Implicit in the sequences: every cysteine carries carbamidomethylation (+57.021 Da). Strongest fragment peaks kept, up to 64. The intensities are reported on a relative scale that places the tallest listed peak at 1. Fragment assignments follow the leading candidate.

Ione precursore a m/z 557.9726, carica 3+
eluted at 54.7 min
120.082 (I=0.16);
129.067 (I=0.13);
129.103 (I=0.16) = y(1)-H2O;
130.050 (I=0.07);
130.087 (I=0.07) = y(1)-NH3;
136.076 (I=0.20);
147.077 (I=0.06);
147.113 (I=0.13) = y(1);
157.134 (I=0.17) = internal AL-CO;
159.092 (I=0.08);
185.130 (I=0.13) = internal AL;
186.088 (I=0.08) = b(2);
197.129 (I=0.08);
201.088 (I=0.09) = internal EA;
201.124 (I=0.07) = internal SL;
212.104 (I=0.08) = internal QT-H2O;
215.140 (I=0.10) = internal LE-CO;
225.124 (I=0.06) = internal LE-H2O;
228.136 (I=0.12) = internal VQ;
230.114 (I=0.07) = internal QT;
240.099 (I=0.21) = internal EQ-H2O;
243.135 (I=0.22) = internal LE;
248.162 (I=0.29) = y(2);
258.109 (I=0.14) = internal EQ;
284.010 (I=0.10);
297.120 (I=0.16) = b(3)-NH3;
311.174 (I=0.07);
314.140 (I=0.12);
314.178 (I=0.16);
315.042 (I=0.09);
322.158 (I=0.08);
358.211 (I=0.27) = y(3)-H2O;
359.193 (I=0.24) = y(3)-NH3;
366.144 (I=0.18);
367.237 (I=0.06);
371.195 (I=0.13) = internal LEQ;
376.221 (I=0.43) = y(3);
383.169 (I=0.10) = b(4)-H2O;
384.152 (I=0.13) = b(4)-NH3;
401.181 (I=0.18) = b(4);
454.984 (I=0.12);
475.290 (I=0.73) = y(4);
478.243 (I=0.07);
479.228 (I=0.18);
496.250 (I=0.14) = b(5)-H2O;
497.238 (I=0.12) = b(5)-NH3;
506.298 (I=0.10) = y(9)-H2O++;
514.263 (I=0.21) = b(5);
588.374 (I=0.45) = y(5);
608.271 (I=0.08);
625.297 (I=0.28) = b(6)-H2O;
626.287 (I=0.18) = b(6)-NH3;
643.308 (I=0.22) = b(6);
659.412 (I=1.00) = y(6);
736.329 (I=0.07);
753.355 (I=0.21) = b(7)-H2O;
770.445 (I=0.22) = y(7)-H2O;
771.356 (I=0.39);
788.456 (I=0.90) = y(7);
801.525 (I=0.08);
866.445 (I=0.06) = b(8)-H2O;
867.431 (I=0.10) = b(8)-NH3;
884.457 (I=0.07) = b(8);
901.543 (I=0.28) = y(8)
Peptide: QGQSLEQLEALVQTK
Probability correct: 99%
Also possible: none found
Monoisotopic mass: 1670.8839 Da
Precursor mass error: +7.2 ppm
Matched intensity: 77%
Precursor neutral mass: 1670.896 Da
Order taken from the database: Q1-G2, Q3-S4

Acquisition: Species of origin: Homo sapiens. Precursor fragmentation: HCD.